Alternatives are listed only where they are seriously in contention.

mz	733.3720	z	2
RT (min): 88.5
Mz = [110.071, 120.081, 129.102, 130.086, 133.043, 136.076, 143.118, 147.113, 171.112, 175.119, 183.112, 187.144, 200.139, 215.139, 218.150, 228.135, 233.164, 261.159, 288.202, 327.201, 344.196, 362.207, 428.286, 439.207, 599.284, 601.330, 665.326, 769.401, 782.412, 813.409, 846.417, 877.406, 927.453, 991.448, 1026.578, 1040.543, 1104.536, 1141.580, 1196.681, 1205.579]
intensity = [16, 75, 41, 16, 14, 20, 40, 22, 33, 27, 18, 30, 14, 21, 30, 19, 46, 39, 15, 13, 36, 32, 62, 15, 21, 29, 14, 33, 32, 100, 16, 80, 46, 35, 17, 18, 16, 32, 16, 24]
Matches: {"IFTLNPDM(+15.99)TEIR": "99%"}
Mods: oxidation on M8
Theoretical neutral mass: 1464.7283 Da
Share of listed intensity explained: 54%
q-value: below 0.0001
Protein match: PLCL2 (MEDL_67251, A0A8S3VPE6)
Neutral mass: 1464.729 Da
Interpreted peaks: 120.08 is imm F, 175.12 is y1, 233.16 is a2, 261.16 is b2, 288.20 is y2, 344.20 is b3-18, 362.21 is b3, 439.21 is y7^2+, 601.33 is y5-64, 665.33 is y5, 813.41 is y7-64, 877.41 is y7, 927.45 is y8-64, 991.45 is y8, 1104.54 is y9, 1141.58 is y10-64, 1205.58 is y10

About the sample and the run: Sample species: Mytilus edulis. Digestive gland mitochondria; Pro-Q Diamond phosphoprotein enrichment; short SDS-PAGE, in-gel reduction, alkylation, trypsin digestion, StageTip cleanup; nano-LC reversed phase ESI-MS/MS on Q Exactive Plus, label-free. Experimental condition: material: digestive gland mitochondria; extract: phosphoprotein enrichment; treatment: hypoxia-reoxygenation (10 min anoxia, 15 min reoxygenation). Proteins were cut into peptides with trypsin.